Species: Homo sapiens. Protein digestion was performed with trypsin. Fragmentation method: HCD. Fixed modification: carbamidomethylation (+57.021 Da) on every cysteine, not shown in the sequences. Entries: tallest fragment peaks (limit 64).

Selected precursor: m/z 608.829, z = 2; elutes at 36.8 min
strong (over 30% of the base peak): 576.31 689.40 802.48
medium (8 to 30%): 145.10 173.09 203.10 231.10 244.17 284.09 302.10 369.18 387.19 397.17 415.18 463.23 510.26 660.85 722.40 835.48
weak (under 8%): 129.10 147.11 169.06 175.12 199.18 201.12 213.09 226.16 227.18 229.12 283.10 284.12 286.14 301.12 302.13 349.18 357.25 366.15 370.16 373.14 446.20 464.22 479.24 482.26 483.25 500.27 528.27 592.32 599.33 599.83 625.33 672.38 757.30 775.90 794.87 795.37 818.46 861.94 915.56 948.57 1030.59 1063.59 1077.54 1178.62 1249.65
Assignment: Q[+0.9840]GDLIIINSSR (confidence 0.99)
Elemental formula: C51H89N15O19 | Theoretical neutral mass: 1215.6459 Da | Matched intensity: 59% | Protein: Probable imidazolonepropionase (AMDHD1, Q96NU7) | Protein's organism: Homo sapiens
Explained peaks: 689.40 y6+ | 576.31 y5+ | 802.48 y7+ | 302.10 b3+ | 463.23 y4+ | 284.09 b3-H2O+ | 397.17 b4-H2O+ | 415.18 b4+ | 387.19 a4+ | 510.26 b5-H2O+ | 915.56 y8+ | 599.83 precursor-H2O++ | 528.27 b5+ | 349.18 y3+ | 500.27 a5+ | 227.18 internal-LI | 199.18 internal-LI-CO | 201.12 internal-DL-CO | 175.12 y1+ | 446.20 y4-NH3+ | 1030.59 y9+ | 286.14 internal-GDL | 169.06 b2-H2O+ | 229.12 internal-DL